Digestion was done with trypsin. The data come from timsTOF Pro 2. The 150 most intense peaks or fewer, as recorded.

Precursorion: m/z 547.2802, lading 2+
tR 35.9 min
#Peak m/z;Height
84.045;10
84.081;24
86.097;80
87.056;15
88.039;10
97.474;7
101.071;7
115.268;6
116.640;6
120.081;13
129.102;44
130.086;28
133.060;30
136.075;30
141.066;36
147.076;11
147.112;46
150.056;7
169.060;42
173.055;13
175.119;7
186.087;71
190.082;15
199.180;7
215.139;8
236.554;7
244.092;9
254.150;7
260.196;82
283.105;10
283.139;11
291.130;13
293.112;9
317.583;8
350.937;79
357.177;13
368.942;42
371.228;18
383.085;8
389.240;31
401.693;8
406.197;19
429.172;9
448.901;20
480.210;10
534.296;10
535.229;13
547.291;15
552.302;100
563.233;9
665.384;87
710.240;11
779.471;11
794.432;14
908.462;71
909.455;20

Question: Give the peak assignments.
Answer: 147.11 y1 | 260.20 y2 | 389.24 y3 | 552.30 y4 | 665.38 y5 | 794.43 y6 | 908.46 y7 | 186.09 b2 | 429.17 b4 | 129.10 y1-H2O | 130.09 y1-NH3 | 371.23 y3-H2O | 169.06 b2-NH3 | 283.11 b3-NH3 | 244.09 int(NE) | 293.11 int(YE) | 357.18 int(NEL) | 406.20 int(ELY) | 84.05 imm(E-H2O) | 84.08 imm(K-NH3) | 86.10 imm(L/I) | 87.06 imm(N) | 136.08 imm(Y)

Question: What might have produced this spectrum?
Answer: ANNELYELK
Conf.: near certain, 99%

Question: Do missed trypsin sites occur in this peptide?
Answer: No missed cleavages.